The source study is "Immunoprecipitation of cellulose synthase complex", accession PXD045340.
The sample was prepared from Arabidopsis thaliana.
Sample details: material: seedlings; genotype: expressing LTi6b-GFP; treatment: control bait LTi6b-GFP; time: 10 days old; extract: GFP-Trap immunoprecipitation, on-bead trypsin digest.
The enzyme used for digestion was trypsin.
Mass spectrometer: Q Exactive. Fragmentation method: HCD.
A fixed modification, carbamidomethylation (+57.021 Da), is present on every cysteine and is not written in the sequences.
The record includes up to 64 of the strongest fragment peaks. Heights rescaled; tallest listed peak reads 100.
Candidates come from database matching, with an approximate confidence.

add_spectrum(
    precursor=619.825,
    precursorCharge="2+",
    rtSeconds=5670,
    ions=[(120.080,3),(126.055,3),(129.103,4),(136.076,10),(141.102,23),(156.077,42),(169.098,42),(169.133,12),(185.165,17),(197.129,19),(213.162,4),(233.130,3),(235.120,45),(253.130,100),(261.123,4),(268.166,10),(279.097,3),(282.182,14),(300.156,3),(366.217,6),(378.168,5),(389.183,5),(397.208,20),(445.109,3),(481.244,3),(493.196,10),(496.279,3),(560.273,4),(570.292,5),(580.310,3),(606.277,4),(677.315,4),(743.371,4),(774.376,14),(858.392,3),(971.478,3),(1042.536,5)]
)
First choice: VPALDYVDIPH
Est. probability: 99%
Calculated mass: 1237.6343 Da | Cleavages seen: 10 of 10 | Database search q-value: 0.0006 | Order taken from the database: none
Fragment assignments: y2 at 253.130, y2-H2O at 235.120, y1 at 156.077, internal PA at 169.098, internal PA-CO at 141.102, internal PALD at 397.208, b2 at 197.129, internal PAL at 282.182, a2 at 169.133, b3 at 268.166, imm Y at 136.076, internal DYVD at 493.196, y3 at 366.217, y10++ at 570.292, internal DYV at 378.168, y6 at 743.371, internal PALDY at 560.273, internal DY at 279.097, y5 at 580.310, y7 at 858.392, internal ALD at 300.156, y8 at 971.478, b5 at 496.279, y4 at 481.244